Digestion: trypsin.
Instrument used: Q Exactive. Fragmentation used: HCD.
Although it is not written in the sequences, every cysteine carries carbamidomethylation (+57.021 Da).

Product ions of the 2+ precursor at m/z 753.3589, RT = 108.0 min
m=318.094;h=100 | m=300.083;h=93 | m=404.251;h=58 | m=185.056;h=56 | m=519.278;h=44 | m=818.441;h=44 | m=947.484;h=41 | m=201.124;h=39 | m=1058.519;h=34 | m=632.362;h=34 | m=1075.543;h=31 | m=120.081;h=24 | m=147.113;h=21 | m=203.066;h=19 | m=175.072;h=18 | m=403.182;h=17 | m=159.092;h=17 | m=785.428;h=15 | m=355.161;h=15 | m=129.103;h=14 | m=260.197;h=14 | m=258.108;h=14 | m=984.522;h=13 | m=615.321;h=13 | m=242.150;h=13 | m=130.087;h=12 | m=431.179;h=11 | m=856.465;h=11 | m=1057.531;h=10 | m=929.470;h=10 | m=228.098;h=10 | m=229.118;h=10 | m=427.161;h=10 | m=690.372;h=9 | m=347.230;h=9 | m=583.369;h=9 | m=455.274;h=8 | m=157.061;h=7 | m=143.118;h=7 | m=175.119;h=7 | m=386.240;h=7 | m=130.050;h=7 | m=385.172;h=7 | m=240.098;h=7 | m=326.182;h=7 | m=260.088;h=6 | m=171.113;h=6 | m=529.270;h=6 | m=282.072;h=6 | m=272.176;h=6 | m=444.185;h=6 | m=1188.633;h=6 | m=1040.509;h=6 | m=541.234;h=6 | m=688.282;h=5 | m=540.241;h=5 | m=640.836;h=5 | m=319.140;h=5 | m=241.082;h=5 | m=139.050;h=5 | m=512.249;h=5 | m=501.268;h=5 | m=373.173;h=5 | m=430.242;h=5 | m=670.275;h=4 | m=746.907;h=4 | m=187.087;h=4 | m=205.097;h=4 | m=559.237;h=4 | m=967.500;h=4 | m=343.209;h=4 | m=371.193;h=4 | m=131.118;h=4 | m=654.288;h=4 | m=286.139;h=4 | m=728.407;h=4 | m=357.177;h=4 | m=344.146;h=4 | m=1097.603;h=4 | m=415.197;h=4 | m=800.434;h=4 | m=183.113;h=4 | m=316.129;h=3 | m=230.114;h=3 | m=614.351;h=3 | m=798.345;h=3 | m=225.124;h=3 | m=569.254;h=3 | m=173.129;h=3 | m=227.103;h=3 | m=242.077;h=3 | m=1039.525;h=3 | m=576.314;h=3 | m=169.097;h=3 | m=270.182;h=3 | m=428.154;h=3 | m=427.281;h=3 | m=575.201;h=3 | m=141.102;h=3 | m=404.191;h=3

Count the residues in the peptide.
The peptide has 13 residues.

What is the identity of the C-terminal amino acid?
Lysine, written K.

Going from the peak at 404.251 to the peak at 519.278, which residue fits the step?
Gap 115.027: aspartate (D), residue mass 115.027.

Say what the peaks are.
147.11 y(1) +K
260.20 y(2) +I
347.23 y(3) +S
404.25 y(4) +G
519.28 y(5) +D
632.36 y(6) +I
818.44 y(7) +W
947.48 y(8) +E
1075.54 y(9) +Q
1188.63 y(10) +I
203.07 b(2) +DS
318.09 b(3) +D
431.18 b(4) +I
559.24 b(5) +Q
688.28 b(6) +E
129.10 y(1)-H2O
130.09 y(1)-NH3
386.24 y(4)-H2O
501.27 y(5)-H2O
614.35 y(6)-H2O
800.43 y(7)-H2O
929.47 y(8)-H2O
1057.53 y(9)-H2O
1058.52 y(9)-NH3
529.27 y(9)-H2O 2+
185.06 b(2)-H2O
300.08 b(3)-H2O
670.28 b(6)-H2O
175.07 a(2)
403.18 a(4)
173.13 internal-SI-CO
183.11 internal-SI-H2O
201.12 internal-SI
229.12 internal-DI
230.11 internal-QE-CO
240.10 internal-QE-H2O
242.08 internal-DGS-H2O
242.15 internal-IQ
258.11 internal-QE
260.09 internal-DGS
286.14 internal-IDG
316.13 internal-EW
357.18 internal-DIQ
371.19 internal-IQE
373.17 internal-IDGS
415.20 internal-WID
444.19 internal-QEW
159.09 imm. W

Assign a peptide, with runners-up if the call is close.
DSDIQEWIDGSIK (secure, 99%)
Probably co-isolated: RANVKPEQIDEVIFGNVIQAGLGQSPAR (4+), giving y(1) 175.12, y(3) 343.21, y(4) 430.24, y(6) 615.32, y(7) 728.41, y(8) 785.43, y(9) 856.47, y(10) 984.52, y(11) 1097.60